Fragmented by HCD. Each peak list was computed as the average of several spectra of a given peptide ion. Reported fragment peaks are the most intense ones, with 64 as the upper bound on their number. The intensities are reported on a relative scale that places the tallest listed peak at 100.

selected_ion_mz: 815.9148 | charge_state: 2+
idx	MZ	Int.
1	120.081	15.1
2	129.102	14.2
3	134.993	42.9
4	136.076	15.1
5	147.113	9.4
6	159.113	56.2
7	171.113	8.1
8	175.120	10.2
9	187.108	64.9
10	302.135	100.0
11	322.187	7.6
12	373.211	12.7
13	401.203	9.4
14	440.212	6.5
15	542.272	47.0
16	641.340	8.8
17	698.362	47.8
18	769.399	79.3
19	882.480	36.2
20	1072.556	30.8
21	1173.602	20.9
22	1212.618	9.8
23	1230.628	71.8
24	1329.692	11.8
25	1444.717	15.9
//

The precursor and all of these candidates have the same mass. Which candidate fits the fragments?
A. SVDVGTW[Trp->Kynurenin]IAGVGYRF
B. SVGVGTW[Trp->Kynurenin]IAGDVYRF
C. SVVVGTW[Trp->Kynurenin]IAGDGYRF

Candidate A: SVDVGTW[Trp->Kynurenin]IAGVGYRF.

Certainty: very strong
Labelled peaks: immonium F 120.081, immonium Y 136.076, a2 159.113, b2 187.108, b3 302.135, y2 322.187, a4 373.211, b4 401.203, b5-H2O 440.212, y4 542.272, y5 641.340, y6 698.362, y7 769.399, y8 882.480, y9 1072.556, y10 1173.602, y11-H2O 1212.618, y11 1230.628, y12 1329.692, y13 1444.717